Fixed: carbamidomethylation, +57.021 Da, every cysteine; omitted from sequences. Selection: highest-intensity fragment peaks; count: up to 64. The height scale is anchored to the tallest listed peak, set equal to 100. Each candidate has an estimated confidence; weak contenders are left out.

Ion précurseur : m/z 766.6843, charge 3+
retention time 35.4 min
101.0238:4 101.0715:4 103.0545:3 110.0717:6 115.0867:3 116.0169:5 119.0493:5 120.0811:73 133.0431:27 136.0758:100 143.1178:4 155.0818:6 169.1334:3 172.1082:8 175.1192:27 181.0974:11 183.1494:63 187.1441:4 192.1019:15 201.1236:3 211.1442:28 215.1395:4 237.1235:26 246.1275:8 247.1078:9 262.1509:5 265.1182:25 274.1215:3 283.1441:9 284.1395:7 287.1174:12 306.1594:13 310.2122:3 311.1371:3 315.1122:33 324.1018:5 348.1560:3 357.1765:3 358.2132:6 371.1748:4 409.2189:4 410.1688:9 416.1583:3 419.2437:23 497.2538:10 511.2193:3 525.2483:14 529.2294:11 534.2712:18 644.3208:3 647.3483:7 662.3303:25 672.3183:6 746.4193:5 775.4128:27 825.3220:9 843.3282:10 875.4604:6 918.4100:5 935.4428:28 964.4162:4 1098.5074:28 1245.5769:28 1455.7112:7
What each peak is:
101.0715 → immonium Q
120.0811 → immonium F
133.0431 → immonium C(cam)
136.0758 → immonium Y
155.0818 → PG internal
175.1192 → y1
183.1494 → PI-CO internal
211.1442 → PI internal
237.1235 → a2
246.1275 → CL-CO internal
247.1078 → b2-H2O
265.1182 → b2
274.1215 → CL internal
283.1441 → FY-CO internal
306.1594 → y2
311.1371 → FY internal
315.1122 → PGC internal
324.1018 → YC internal
357.1765 → LQD internal
358.2132 → PIF internal
371.1748 → CPI internal
410.1688 → b3-H2O
416.1583 → TPGC internal
419.2437 → y3
511.2193 → b4-H2O
525.2483 → PGCPI internal
529.2294 → b4
534.2712 → y4
644.3208 → y5-H2O
662.3303 → y5
672.3183 → PGCPIF internal
775.4128 → y6
825.3220 → b7-H2O
843.3282 → b7
918.4100 → y7-NH3
935.4428 → y7
1098.5074 → y8
1245.5769 → y9
1455.7112 → y11
Potential peptides: {"YTYTPGCPIFYCLQDIMR": "secure"}
Chemical formula: C104H152N24O29S3 | Precursor error: -0.4 ppm | Explained intensity: 83% | Organism: Homo sapiens | Neutral mass: 2297.031 Da | Order not fixed by the main ion series: Y1-T2, Y3-T4, P5-C7, P8-I9

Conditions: In terms of species, the sample is from Homo sapiens. Conditions of this sample: strain: HEK293T; material: cell lysate; genotype: transient expression of GFP-TLNRD1; treatment: GFP-TLNRD1 bait; medium: DMEM with 10% fetal bovine serum; extract: GFP-Trap pulldown. Proteins were proteolysed with trypsin. The instrument was Orbitrap Fusion Lumos, and the fragmentation method was HCD.